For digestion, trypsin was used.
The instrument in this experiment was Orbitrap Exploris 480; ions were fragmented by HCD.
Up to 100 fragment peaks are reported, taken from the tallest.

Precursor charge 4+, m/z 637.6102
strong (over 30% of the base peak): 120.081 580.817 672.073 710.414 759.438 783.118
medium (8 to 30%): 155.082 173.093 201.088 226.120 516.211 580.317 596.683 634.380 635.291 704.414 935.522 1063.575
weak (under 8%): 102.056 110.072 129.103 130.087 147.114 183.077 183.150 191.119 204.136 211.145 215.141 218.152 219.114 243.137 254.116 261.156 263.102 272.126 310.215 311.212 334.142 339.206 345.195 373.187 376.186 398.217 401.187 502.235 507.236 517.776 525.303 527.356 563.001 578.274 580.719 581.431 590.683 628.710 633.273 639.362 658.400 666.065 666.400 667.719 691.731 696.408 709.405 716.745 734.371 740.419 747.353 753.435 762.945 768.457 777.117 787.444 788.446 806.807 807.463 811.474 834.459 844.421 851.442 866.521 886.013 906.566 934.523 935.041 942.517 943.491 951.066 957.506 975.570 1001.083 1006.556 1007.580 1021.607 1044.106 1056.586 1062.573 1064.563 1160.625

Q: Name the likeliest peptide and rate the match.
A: EAAFDLLTLRPVTIRPDALGHGGK
Est. probability: 99%

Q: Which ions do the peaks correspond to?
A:
102.056: a1
110.072: H immonium
120.081: F immonium
129.103: y1-H2O
130.087: y1-NH3
147.114: y1
173.093: a2
183.077: b2-H2O
191.119: int(AF-CO)
201.088: b2
204.136: y2
215.141: int(LT)
219.114: int(AF)
254.116: b3-H2O
261.156: y3
263.102: int(FD)
272.126: b3
334.142: int(AFD)
376.186: int(FDL)
398.217: y4
401.187: b4-H2O
516.211: b5-H2O
525.303: y15+++
563.001: y16+++
596.683: y17+++
634.380: y18+++
639.362: y7
672.073: y19+++
709.405: y14++
710.414: y20+++
759.438: y21+++
783.118: y22+++
851.442: y9
886.013: y17-NH3++
951.066: y18++
Looks chimeric with: IPGAFEMPLVAK, 2+, precursor 636.86. Ions: b2 211.145, y2 218.152, b4 339.206, y5 527.356, y6 658.400, y7 787.444, y10 1062.573